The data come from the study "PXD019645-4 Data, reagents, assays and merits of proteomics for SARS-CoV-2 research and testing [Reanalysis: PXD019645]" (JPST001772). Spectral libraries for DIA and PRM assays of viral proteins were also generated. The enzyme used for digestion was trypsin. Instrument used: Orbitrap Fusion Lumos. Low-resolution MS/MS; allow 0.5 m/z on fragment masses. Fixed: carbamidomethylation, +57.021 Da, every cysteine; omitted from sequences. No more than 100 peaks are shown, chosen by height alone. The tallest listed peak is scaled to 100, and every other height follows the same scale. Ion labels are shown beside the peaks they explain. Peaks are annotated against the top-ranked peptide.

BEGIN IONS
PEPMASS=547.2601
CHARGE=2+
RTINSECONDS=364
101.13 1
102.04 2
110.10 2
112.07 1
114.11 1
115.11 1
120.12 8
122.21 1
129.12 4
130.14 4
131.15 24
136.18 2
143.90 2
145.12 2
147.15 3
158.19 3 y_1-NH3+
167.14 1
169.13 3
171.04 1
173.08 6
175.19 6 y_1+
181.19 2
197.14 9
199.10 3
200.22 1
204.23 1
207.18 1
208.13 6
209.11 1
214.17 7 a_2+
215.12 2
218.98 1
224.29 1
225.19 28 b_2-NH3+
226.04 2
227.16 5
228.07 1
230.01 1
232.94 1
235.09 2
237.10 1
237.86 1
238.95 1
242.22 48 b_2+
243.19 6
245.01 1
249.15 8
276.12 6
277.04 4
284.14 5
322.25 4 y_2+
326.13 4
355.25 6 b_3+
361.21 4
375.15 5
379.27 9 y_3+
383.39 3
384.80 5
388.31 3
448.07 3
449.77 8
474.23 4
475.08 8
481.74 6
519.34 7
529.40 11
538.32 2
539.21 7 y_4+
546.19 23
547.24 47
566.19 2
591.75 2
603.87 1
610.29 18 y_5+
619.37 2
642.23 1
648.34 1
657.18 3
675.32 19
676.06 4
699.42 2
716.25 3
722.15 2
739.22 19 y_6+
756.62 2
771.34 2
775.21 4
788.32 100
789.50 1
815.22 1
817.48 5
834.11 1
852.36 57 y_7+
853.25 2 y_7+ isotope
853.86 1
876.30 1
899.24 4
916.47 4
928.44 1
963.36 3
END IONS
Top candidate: LQLEACGM[Oxidation]R
Probability: 0.99
Also possible: none
PTMs: oxidation on M8
Cleavages seen: 7 of 8
Measured neutral mass: 1092.506 Da
Residues whose order the peaks leave open: L1-Q2